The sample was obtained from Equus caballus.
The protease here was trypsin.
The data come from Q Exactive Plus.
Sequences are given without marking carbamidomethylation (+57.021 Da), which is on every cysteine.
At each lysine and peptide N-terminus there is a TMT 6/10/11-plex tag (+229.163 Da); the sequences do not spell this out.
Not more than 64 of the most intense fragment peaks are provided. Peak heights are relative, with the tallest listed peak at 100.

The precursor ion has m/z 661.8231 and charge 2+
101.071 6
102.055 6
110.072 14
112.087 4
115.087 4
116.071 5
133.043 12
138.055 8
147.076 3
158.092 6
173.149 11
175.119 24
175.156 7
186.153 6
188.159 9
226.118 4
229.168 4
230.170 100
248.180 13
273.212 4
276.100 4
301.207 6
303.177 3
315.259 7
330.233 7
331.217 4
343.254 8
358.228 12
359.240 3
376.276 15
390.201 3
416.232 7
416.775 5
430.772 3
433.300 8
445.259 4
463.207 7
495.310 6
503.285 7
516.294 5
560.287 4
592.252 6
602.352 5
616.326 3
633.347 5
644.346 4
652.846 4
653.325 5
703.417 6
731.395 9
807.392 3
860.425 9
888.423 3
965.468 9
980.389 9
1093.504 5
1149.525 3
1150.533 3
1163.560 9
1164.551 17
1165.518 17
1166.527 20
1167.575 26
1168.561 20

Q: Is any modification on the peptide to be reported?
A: No, none.

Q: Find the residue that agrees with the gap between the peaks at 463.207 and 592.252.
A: A difference of 129.045 is observed; it matches glutamate (E), residue mass 129.043.

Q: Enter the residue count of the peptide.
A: The peptide has 8 residues.

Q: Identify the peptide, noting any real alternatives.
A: ICVEECQR (confidence 99%)

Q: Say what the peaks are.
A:
mz,ion
101.071,imm Q
102.055,imm E
112.087,imm R-NH3
133.043,imm C(cam)
158.092,y(1)-NH3
175.119,y(1)
230.170,intact tag
303.177,y(2)
315.259,a(1)
343.254,b(1)
463.207,y(3)
503.285,b(2)
592.252,y(4)
602.352,b(3)
731.395,b(4)
980.389,y(7)